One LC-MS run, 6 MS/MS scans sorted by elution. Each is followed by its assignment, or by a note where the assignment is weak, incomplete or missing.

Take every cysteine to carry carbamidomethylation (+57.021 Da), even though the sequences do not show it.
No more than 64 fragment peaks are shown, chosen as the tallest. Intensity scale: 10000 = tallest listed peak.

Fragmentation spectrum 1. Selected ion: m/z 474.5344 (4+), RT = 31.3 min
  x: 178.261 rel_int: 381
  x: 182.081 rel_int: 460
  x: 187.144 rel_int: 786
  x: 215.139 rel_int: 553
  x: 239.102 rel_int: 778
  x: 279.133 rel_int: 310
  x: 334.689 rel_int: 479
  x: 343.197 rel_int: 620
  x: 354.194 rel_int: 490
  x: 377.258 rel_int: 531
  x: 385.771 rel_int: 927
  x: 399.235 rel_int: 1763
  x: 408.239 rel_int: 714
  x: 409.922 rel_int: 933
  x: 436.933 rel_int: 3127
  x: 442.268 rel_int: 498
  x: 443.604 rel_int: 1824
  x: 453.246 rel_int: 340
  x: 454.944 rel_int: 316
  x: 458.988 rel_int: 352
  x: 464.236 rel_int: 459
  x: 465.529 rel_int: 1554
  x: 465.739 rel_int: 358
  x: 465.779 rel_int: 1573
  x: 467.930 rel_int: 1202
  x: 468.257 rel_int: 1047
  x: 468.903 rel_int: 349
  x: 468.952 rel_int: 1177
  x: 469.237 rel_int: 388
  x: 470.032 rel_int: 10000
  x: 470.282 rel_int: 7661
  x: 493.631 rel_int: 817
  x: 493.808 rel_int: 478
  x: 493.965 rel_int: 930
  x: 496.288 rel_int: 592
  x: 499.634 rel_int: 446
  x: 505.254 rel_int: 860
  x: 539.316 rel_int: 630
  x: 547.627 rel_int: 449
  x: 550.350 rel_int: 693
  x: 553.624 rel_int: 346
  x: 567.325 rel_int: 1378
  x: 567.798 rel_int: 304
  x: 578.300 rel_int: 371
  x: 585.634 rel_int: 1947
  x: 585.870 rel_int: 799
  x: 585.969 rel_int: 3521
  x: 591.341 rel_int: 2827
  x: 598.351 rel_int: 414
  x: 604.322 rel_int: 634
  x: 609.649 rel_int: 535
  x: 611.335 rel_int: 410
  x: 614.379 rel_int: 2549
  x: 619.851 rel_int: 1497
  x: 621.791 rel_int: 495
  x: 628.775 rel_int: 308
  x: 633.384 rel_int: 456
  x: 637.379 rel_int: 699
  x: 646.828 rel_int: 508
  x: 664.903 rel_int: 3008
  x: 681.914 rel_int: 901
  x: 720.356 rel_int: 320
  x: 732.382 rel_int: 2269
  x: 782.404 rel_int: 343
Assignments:
m/z 385.77: y6(2+)
m/z 493.81: y8(2+)
m/z 550.35: y9(2+)
m/z 585.87: y10(2+)
m/z 614.38: y11(2+)
m/z 409.92: y11(3+)
m/z 664.90: y12(2+)
m/z 443.60: y12(3+)
m/z 499.63: y14(3+)
m/z 399.24: b3
m/z 496.29: b4
m/z 567.33: b5
m/z 334.69: b6(2+)
m/z 377.26: y6-NH3(2+)
m/z 354.19: b7-H2O(2+)
m/z 470.03: p-H2O(4+)
m/z 470.28: p-NH3(4+)
m/z 187.14: int LT-CO
m/z 215.14: int LT
m/z 343.20: int TGAL
First choice: RLEPATGALTDRKRVVL (secure, 99%)

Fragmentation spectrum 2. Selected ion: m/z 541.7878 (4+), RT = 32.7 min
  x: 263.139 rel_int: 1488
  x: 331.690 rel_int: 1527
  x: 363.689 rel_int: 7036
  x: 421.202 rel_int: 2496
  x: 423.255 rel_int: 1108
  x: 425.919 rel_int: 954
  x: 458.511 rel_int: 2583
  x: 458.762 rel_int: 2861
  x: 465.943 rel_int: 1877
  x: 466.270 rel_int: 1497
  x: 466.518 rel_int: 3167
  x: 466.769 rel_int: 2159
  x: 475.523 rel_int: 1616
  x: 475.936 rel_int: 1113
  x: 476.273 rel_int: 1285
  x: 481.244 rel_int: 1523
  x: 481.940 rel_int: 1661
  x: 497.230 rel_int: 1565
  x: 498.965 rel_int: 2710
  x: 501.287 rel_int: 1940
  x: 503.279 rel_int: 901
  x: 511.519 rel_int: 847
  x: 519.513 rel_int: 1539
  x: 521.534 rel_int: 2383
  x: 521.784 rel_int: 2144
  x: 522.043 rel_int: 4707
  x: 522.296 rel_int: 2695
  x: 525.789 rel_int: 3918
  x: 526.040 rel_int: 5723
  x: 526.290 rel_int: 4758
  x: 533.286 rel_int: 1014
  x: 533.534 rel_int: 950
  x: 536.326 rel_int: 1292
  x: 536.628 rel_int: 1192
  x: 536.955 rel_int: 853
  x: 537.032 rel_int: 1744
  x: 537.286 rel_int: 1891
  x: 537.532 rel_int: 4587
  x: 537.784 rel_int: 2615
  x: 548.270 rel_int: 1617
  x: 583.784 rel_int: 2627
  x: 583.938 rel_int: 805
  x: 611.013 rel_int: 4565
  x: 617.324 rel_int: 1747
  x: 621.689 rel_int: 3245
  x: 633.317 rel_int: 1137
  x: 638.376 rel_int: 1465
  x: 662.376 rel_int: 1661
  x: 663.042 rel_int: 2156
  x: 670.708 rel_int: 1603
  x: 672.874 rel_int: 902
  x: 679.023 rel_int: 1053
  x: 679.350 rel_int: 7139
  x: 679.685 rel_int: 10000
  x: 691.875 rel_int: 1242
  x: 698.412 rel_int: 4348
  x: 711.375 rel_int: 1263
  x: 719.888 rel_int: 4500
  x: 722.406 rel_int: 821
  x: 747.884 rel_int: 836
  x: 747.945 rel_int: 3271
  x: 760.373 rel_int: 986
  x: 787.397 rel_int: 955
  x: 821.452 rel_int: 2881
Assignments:
m/z 363.69: y5(2+)
m/z 421.20: y6(2+)
m/z 583.78: y9(2+)
m/z 633.32: y10(2+)
m/z 617.32: y16(3+)
m/z 679.35: y17(3+)
m/z 662.38: b12(2+)
m/z 719.89: b13(2+)
m/z 331.69: y5-CH4SO(2+)
m/z 711.38: b13-NH3(2+)
m/z 525.79: p-CH4SO(4+)
m/z 537.29: p-H2O(4+)
m/z 537.53: p-NH3(4+)
m/z 526.04: p-CH4SO(4+) 13C
m/z 526.29: p-CH4SO(4+) 13C2
m/z 537.78: p-NH3(4+) 13C
m/z 679.69: y17(3+) 13C
First choice: KWVQATGKVPIDDM[Oxidation]RRTF (probable, 90%)

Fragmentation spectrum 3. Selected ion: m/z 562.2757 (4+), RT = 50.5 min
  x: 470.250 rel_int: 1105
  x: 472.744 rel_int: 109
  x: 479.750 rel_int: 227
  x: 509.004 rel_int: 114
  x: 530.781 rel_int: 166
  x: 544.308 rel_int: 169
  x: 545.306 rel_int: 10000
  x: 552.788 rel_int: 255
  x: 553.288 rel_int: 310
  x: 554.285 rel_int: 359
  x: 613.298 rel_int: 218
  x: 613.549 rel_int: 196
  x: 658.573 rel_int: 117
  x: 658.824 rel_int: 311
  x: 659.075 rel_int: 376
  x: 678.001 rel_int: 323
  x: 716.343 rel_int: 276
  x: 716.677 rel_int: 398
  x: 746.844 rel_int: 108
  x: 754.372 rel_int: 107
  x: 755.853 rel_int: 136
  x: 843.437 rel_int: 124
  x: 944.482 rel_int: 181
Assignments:
m/z 678.00: y16(3+)
m/z 716.34: y17(3+)
m/z 553.29: y9-H2O(2+)
m/z 716.68: y17(3+) 13C
First choice: VDLM[Oxidation]RDDYVEKDRSRGIY (uncertain, 60%)

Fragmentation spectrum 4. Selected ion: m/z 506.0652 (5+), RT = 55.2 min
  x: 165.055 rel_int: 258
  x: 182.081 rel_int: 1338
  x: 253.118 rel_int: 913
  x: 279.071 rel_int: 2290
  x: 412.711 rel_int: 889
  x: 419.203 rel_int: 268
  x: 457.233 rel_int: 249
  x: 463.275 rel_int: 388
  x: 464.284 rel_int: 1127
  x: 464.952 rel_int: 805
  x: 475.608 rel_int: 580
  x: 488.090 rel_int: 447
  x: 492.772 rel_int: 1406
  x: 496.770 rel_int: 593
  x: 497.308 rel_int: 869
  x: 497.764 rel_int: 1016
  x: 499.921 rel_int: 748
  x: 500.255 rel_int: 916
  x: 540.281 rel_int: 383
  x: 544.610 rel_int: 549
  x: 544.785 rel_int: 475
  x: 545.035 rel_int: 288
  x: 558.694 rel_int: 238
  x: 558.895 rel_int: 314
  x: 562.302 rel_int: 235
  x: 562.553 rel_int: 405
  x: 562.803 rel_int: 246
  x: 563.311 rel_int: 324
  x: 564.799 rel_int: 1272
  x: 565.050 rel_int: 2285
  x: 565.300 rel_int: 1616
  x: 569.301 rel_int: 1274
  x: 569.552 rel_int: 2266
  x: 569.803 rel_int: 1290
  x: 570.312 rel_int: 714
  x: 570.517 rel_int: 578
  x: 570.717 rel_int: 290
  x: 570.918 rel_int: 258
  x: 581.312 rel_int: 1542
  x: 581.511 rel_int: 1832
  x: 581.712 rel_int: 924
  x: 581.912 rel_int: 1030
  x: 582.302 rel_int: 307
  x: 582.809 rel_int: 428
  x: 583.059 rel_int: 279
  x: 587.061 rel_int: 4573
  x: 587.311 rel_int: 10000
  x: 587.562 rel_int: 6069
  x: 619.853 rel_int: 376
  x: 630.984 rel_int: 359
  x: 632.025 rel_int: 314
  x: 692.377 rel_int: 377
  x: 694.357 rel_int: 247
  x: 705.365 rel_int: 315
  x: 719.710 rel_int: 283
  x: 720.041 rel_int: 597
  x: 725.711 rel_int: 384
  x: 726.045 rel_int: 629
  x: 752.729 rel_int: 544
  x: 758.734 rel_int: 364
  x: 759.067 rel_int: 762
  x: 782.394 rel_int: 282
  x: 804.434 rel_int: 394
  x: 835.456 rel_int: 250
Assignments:
m/z 182.08: y1
m/z 253.12: y2
m/z 419.20: b3
m/z 705.37: b6
m/z 457.23: b8(2+)
m/z 563.31: b10(2+)
m/z 619.85: b11(2+)
m/z 544.61: b14(3+)
m/z 582.30: b15(3+)
m/z 725.71: b19(3+)
m/z 758.73: b20(3+)
m/z 412.71: b7-H2O(2+)
m/z 497.76: b9-H2O(2+)
m/z 692.38: b12-H2O(2+)
m/z 726.05: b19(3+) 13C
m/z 759.07: b20(3+) 13C
First choice: FRDTGKHAVIIYDDLSKQSVAY (probable, 90%)

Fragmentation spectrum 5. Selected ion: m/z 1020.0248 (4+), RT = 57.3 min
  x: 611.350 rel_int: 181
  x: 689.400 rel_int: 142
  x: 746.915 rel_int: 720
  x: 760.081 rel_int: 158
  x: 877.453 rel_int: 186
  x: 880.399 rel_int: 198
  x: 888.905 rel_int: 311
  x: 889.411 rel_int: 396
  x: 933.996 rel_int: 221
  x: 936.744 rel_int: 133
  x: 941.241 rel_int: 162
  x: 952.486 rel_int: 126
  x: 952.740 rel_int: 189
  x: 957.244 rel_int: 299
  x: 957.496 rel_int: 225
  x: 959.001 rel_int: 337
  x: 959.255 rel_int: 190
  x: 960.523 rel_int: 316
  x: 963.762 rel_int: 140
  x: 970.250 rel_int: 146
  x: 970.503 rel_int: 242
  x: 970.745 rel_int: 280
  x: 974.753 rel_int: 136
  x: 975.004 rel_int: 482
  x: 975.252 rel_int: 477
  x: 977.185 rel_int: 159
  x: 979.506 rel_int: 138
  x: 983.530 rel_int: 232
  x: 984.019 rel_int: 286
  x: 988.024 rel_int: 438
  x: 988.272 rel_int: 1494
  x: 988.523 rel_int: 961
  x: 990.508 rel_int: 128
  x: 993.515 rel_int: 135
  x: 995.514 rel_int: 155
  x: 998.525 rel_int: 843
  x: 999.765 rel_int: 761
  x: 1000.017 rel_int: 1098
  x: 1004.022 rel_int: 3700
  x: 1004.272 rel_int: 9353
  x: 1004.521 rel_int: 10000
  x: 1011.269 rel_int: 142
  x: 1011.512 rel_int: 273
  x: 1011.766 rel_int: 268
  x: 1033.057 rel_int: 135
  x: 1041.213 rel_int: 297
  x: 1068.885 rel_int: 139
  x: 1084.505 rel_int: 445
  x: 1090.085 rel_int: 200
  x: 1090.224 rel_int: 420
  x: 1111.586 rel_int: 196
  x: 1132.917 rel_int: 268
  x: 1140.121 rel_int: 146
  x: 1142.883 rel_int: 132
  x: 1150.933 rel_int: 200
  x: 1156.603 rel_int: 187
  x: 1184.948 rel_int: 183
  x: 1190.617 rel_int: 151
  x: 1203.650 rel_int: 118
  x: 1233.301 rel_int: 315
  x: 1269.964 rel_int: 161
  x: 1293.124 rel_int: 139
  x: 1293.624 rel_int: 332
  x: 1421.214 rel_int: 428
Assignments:
m/z 1084.51: y11
m/z 1293.12: y25(2+)
m/z 1269.96: y37(3+)
m/z 689.40: b13(2+)
m/z 746.92: b14(2+)
m/z 877.45: b16(2+)
m/z 934.00: b17(2+)
m/z 983.53: b18(2+)
m/z 1033.06: b19(2+)
m/z 1090.09: b20(2+)
m/z 760.08: b21(3+)
m/z 1203.65: b23(2+)
m/z 998.53: b28(3+)
m/z 1041.21: b30(3+)
m/z 1090.22: b31(3+)
m/z 1132.92: b32(3+)
m/z 1156.60: b33(3+)
m/z 1004.02: p-CH4SO(4+)
m/z 1004.27: p-CH4SO(4+) 13C
m/z 1004.52: p-CH4SO(4+) 13C2
m/z 1293.62: y25(2+) 13C
First choice: IRGLVIPAQGTRDDNM[Oxidation]IVVNVGAQSTRDGAM[Oxidation]KATGAQAY (probable, 90%)

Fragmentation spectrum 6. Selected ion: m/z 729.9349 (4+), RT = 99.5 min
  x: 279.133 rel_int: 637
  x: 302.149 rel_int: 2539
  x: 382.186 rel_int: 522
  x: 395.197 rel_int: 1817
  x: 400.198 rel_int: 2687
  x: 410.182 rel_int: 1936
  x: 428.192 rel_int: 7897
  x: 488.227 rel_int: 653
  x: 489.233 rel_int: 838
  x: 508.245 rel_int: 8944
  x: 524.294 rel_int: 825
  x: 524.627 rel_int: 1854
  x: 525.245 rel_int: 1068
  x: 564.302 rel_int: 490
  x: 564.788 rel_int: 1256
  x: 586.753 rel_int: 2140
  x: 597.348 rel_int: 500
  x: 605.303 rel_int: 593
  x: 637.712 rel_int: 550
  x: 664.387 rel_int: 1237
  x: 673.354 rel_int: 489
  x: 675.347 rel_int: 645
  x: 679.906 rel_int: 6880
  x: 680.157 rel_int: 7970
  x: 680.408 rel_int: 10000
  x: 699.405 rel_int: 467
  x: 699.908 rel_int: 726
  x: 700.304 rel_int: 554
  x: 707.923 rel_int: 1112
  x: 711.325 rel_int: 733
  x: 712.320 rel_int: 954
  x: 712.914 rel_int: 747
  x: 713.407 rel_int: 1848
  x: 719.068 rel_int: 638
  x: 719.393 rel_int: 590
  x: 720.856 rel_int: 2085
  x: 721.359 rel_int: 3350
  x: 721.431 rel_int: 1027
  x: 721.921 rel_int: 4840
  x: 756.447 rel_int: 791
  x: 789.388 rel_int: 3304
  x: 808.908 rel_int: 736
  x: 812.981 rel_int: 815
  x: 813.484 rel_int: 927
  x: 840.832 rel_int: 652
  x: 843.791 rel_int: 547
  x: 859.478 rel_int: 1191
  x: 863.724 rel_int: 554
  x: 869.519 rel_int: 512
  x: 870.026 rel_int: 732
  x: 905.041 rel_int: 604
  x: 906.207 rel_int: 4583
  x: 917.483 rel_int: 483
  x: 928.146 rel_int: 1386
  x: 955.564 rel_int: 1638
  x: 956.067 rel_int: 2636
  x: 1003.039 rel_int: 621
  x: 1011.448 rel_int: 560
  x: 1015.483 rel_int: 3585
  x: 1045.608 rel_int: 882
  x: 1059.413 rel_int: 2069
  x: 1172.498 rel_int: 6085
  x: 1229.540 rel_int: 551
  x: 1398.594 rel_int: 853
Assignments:
m/z 664.39: y12(2+)
m/z 756.45: y14(2+)
m/z 840.83: y24(3+)
m/z 906.21: y26(3+)
m/z 679.91: y26(4+)
m/z 597.35: b12(2+)
m/z 680.16: y26(4+) 13C
m/z 680.41: y26(4+) 13C2
First choice: SLPVINAAKEVAIVALGEGKKEIVQRAL (uncertain, 55%); WERKTRTRVRRVPDANVRRVRPL (outside chance, 10%)
More than one sequence is compatible with the scan.

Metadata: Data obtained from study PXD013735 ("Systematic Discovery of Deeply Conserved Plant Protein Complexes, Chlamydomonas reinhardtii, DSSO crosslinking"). This sample is of Chlamydomonas reinhardtii origin. Native lysate fractionated on BioSep SEC-s-4000; fractions crosslinked with 0.5 mM DSSO for 1 h, ultrafiltered, reduced/alkylated, digested with trypsin or chymotrypsin, C18 desalted; Orbitrap Fusion Lumos, 135 min data-dependent MS2 (CID) and MS3 (HCD) crosslink method. Proteins were digested with chymotrypsin. Spectra were acquired by CID fragmentation; the instrument was Orbitrap Fusion Lumos.